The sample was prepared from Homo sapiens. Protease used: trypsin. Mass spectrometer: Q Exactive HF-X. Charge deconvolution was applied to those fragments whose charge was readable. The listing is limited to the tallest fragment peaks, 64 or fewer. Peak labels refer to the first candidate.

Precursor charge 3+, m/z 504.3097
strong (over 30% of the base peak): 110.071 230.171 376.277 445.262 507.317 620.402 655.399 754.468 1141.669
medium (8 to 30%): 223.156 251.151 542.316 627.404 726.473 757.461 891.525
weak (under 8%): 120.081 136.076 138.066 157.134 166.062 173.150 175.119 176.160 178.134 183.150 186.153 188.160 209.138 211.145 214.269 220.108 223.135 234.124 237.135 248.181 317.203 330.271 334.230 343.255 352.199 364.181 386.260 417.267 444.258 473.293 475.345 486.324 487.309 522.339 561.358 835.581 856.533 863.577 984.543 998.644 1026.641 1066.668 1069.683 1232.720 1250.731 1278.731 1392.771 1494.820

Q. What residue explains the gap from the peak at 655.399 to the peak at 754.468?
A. Delta = 99.069; match: valine (V) (residue mass 99.068).

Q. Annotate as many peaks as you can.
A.
376.277 → y1 +K[+229.1629]
507.317 → y2 +M
620.402 → y3 +L
757.461 → y4 +H
856.533 → y5 +V
1066.668 → y7 +PL
317.203 → b1 +[+229.1629]-S
445.262 → b2 +Q
542.316 → b3 +P
655.399 → b4 +L
754.468 → b5 +V
891.525 → b6 +H
417.267 → a2
627.404 → a4
726.473 → a5
183.150 → internal PL-CO
211.145 → internal PL
223.156 → internal HL-CO
237.135 → internal VH
251.151 → internal HL
110.071 → imm. H
230.171 → cleaved tag

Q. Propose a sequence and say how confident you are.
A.
- [+229.1629]-SQPLVHLMK[+229.1629] (confidence 99%)

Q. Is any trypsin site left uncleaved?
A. There are none.

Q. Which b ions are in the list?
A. b1, b2, b3, b4, b5 and b6.

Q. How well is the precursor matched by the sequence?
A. m/z (calc) = 504.3108; error = -2.3 ppm.